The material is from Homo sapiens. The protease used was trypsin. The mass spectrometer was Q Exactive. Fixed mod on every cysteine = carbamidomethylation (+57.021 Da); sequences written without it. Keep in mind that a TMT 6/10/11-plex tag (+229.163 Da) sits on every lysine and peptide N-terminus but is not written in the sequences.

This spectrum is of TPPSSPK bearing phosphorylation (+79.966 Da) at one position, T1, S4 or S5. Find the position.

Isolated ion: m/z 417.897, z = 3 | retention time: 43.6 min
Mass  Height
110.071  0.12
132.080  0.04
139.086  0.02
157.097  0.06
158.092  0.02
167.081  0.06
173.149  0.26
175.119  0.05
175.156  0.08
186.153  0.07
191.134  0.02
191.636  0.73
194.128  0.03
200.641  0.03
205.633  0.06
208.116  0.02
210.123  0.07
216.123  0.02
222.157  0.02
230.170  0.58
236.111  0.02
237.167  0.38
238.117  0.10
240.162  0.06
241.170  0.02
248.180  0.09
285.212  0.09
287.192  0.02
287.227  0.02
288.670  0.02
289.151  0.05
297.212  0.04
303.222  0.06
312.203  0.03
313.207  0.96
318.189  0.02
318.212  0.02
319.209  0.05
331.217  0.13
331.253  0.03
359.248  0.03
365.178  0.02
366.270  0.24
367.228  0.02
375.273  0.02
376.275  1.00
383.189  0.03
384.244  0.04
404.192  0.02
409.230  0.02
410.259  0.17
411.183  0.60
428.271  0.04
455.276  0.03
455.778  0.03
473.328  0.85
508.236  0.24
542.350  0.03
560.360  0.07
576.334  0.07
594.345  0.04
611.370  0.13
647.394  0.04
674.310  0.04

The modification is located at T1, i.e. T(+79.97)PPSSPK. Fits T1, not S4: b1 at 411.183, b2 at 508.236 and y4 at 647.394. What is seen for b1 at 411.183, b2 at 508.236 and y3 at 560.360 fits T1 and does not fit S5.

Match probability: 0.99
Labelled peaks: y1 at 376.275 | y2 at 473.328 | y2++ at 237.167 | y3 at 560.360 | y4 at 647.394 | b1 at 411.183 | b2 at 508.236 | y1-NH3 at 359.248 | y3-H2O at 542.350 | b2-H3PO4 at 410.259 | b4-H3PO4 at 594.345 | b4-H2O at 674.310 | a1 at 383.189 | tag ion at 230.170